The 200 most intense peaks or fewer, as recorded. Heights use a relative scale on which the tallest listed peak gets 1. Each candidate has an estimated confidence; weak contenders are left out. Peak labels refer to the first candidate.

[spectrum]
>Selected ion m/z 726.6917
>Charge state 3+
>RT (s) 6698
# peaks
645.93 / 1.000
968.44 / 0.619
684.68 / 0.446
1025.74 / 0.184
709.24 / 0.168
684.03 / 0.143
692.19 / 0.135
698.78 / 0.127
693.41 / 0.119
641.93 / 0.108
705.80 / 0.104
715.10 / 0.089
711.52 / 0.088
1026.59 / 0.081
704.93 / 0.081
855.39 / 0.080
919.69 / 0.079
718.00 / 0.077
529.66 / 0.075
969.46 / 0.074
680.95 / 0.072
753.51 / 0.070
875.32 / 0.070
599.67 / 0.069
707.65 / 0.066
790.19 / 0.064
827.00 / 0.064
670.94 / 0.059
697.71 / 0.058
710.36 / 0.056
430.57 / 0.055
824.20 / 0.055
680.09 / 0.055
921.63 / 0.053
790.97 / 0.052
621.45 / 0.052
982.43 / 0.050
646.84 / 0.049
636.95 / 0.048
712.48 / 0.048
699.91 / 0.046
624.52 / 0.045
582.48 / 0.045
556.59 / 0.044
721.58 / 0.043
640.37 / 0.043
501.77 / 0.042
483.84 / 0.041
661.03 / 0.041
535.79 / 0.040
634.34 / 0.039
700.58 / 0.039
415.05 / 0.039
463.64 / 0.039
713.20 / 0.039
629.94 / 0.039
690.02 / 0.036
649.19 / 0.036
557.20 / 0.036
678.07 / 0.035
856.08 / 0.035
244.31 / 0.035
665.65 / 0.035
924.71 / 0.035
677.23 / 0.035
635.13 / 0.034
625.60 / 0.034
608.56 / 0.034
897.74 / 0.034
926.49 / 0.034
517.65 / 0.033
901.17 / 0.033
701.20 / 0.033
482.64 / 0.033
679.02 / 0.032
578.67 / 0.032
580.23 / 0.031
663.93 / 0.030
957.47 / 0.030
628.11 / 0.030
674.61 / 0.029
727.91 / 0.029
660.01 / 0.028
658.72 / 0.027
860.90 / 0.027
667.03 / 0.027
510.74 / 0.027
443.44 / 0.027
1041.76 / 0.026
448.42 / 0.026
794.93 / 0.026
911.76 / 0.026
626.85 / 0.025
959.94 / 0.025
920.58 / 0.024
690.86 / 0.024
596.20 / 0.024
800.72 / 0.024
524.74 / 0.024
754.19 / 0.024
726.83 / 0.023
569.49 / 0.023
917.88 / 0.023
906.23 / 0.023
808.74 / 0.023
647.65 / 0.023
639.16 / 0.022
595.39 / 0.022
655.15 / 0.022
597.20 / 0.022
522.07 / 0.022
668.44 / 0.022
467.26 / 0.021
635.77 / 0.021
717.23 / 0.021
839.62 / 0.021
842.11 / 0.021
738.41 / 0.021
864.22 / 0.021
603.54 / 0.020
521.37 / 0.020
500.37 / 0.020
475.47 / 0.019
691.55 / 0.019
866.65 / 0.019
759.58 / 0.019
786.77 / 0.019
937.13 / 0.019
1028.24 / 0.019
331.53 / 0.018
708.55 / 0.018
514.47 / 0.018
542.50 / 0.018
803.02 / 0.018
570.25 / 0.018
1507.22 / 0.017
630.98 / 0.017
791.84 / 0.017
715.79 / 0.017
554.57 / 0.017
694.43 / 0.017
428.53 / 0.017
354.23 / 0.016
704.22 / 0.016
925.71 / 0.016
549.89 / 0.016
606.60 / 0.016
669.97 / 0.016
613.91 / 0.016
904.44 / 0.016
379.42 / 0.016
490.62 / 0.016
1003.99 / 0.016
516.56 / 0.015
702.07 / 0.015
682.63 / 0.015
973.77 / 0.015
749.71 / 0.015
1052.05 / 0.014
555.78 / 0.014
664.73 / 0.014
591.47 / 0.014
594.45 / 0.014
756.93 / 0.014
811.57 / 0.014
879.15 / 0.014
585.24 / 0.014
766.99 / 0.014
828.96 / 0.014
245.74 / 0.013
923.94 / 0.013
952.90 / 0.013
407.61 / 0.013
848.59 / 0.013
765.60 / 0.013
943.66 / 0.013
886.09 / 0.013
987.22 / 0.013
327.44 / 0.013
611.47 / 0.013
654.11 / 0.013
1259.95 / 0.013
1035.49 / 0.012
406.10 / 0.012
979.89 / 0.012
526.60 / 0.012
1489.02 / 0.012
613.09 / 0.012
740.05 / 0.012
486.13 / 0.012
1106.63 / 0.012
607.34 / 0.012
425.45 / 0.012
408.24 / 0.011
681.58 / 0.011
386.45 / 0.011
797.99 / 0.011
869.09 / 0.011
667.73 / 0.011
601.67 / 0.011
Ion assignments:
y6 692.19
y15(2+) 855.39
y17(2+) +PE 968.44
y17(3+) 645.93
y18(2+) +D 1025.74
b3 +GAD 244.31
b10 1041.76
Proposed peptide: GADPEETILN[+0.9840]AFKVFDPEGK
Match confidence: very likely, 90%
Also possible: none in contention
Mods: deamidation on N10 | Monoisotopic mass: 2177.0528 Da | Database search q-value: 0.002 | Protein: Myosin regulatory light chain 2, ventricular/cardiac muscle isoform (Myl2, P51667) | Species: Mus musculus | Neutral mass: 2177.053 Da | Order not fixed by the main ion series: G1-A2, P4-E5, E6-N10, A11-V14, F15-K20

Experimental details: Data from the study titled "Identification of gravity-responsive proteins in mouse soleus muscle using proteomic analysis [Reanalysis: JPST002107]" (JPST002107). The sample was obtained from Mus musculus. Experimental condition: strain: C57BL/6J; material: soleus muscle; treatment: hypergravity. The protease used was trypsin. Measured on LTQ Orbitrap Elite. Expect fragment mass errors of up to 0.5 m/z.